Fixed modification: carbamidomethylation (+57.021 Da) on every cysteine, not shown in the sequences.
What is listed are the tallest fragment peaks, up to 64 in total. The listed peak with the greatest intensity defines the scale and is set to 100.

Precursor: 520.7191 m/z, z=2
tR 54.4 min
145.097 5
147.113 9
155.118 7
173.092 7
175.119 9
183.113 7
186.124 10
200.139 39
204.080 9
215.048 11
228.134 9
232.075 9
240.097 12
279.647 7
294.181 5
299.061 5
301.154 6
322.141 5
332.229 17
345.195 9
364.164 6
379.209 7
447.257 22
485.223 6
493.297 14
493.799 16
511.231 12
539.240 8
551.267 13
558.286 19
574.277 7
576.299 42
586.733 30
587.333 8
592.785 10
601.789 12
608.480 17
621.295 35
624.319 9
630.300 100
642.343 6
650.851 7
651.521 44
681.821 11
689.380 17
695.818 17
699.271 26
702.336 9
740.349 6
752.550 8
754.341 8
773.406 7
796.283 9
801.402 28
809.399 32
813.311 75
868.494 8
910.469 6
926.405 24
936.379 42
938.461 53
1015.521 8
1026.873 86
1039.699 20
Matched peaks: 813.311 is y6; 200.139 is a2; 699.271 is y5; 926.405 is y7; 175.119 is y1; 796.283 is y6-NH3; 228.134 is b2; 539.240 is y4; 379.209 is y3
ID: NLNCCGFR, probability 90%
Monoisotopic mass: 1039.4328 Da | Intensity explained: 18% | Residues whose order the peaks leave open: G6-F7
Apparently also in the isolation window: RGQTCVVHYTGMLEDGKK, 4+, precursor 520.51. Ions: 147.113 is y1; 332.229 is y3; 447.257 is y4; 576.299 is y5; 689.380 is y6; 702.336 is b6; 801.402 is b7; 938.461 is b8

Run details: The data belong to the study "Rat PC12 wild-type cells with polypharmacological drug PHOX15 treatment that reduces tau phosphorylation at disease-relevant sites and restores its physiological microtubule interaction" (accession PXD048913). Organism(s): Rattus norvegicus. Proteins were proteolysed with trypsin. The experiment used Q Exactive as its mass spectrometer.